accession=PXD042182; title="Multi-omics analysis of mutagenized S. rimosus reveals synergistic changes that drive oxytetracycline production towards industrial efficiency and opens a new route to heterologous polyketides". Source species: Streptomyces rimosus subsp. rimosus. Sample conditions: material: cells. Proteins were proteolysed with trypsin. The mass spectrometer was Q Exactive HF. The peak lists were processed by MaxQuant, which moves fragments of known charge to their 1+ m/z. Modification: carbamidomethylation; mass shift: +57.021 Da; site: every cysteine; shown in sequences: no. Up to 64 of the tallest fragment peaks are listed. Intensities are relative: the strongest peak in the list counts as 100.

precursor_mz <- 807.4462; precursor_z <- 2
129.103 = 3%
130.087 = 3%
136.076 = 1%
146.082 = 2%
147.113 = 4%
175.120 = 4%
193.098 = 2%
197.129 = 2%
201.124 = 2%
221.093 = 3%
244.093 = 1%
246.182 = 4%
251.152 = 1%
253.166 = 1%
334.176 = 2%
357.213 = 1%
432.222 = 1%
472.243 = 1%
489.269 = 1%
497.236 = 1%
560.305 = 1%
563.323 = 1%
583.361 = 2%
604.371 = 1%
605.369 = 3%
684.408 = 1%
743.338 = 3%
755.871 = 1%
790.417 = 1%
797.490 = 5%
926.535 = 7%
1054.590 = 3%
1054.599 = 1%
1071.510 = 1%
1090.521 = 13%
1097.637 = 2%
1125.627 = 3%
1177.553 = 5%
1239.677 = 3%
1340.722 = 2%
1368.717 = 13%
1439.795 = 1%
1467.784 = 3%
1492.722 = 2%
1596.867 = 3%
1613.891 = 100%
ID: IREIATIEQANEVK (prob. 99%)
Elemental formula: C69H120N20O24; Calculated mass: 1612.8784 Da; Precursor error: -0.4 ppm; Explained intensity: 74%; Cleavages seen: 9 of 13; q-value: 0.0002; Protein match: Large ribosomal subunit protein bL9 (rplI, A0ABY3Z316); Species: Streptomyces rimosus; Order not fixed by the main ion series: I1-A5
Explained peaks:
m/z 129.103: y1-H2O
m/z 130.087: y1-NH3
m/z 147.113: y1
m/z 246.182: y2
m/z 253.166: b2-NH3
m/z 357.213: y3-H2O
m/z 472.243: y4-NH3
m/z 489.269: y4
m/z 560.305: y5
m/z 563.323: b10²⁺
m/z 583.361: b5
m/z 684.408: b6
m/z 797.490: b7
m/z 926.535: b8
m/z 1054.590: b9
m/z 1097.637: a10
m/z 1125.627: b10
m/z 1239.677: b11
m/z 1340.722: a12
m/z 1368.717: b12
m/z 1439.795: a13
m/z 1467.784: b13
m/z 1613.891: prec